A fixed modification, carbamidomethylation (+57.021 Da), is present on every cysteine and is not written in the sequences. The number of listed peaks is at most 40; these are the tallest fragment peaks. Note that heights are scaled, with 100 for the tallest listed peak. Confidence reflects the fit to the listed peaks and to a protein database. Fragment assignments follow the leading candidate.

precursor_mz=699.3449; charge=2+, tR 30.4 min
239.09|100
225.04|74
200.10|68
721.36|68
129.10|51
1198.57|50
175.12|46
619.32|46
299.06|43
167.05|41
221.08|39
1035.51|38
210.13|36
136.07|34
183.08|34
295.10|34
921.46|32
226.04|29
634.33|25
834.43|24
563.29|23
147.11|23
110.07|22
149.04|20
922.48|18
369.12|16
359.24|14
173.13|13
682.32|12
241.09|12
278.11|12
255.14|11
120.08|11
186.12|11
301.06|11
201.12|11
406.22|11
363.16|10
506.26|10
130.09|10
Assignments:
175.12	y1+ +R
506.26	y4+ +PAY
563.29	y5+ +G
634.33	y6+ +A
721.36	y7+ +S
834.43	y8+ +I
921.46	y9+ +S
1035.51	y10+ +N
1198.57	y11+ +Y
200.10	b2+ +AQ
363.16	b3+ +Y
183.08	b2-NH3+
136.07	immonium Y
Candidates, best first:
  AQYNSISAGPAYR | 99%
Calculated mass: 1396.6735 Da; Matched intensity: 39%; Bonds covered: 9 of 12; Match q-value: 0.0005; Precursor neutral mass: 1396.675 Da

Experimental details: Protease: trypsin. The spectra were recorded on Q Exactive HF-X.